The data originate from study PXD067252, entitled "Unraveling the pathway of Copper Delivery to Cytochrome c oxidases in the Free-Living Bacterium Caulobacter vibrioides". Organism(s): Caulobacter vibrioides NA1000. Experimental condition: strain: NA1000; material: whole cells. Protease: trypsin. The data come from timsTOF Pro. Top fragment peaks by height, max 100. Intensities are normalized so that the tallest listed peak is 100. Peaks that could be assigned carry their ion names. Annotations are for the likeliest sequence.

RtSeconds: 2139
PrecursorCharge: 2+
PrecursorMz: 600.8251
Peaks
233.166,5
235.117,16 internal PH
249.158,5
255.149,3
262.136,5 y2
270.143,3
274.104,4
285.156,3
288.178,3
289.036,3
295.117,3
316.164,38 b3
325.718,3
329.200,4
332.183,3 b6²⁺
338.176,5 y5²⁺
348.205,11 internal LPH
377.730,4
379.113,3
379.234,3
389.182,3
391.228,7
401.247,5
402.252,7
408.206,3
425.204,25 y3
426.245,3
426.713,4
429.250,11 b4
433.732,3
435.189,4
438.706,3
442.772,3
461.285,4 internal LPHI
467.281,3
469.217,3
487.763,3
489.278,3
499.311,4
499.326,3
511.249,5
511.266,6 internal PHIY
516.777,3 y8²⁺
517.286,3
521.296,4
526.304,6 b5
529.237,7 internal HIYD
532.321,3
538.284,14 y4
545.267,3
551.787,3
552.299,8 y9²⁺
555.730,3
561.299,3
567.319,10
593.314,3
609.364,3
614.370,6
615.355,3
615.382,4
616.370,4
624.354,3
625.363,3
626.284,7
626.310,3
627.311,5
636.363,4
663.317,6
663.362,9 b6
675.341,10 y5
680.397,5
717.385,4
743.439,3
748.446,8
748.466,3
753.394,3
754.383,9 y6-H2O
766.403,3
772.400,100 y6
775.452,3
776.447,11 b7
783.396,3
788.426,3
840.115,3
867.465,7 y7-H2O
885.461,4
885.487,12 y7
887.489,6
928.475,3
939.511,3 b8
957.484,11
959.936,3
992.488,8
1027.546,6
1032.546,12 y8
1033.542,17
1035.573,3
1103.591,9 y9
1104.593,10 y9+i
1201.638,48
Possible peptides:
1. PAFLPHIYDK (secure)
Molecular formula: C59H85N13O14
Calculated monoisotopic mass: 1199.6339 Da
Share of listed intensity explained: 50%
Species: Caulobacter vibrioides